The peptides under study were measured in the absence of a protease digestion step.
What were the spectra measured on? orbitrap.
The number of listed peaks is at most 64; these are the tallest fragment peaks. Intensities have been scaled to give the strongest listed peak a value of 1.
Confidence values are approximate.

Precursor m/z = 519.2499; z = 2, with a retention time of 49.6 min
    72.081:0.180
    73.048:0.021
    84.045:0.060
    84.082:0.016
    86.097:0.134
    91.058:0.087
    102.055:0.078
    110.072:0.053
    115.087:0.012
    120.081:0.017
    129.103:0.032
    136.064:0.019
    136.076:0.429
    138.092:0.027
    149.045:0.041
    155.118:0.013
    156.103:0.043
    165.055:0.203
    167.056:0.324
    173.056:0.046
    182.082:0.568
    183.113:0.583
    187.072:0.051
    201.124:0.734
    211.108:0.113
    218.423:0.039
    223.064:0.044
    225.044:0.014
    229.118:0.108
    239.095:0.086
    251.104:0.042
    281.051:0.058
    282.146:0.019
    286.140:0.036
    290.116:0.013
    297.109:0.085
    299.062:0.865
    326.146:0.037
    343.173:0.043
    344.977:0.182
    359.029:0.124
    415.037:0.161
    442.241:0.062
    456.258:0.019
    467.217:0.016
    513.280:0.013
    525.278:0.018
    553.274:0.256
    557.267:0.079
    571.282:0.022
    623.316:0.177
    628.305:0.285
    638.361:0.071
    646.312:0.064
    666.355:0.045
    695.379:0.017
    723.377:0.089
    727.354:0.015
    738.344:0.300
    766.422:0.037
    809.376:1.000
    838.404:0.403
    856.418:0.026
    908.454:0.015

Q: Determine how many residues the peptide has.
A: Length: 9 residues.

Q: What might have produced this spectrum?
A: EVADRIGDY, 0.99

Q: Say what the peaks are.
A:
immonium V	72.08
immonium E-H2O	84.05
immonium L/I	86.10
a(1)	102.06
immonium Y	136.08
internal GD	173.06
y(1)	182.08
internal AD	187.07
a(2)	201.12
b(2)-H2O	211.11
b(2)	229.12
b(3)-H2O	282.15
b(5)²⁺	286.14
y(2)	297.11
internal ADR	343.17
internal VADR	442.24
internal ADRI	456.26
y(4)	467.22
b(5)-H2O	553.27
b(5)	571.28
y(5)	623.32
b(6)-H2O	666.36
b(7)-H2O	723.38
y(6)	738.34
y(7)	809.38
b(8)-H2O	838.40
b(8)	856.42
y(8)	908.45

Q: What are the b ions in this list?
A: b2, b5 and b8.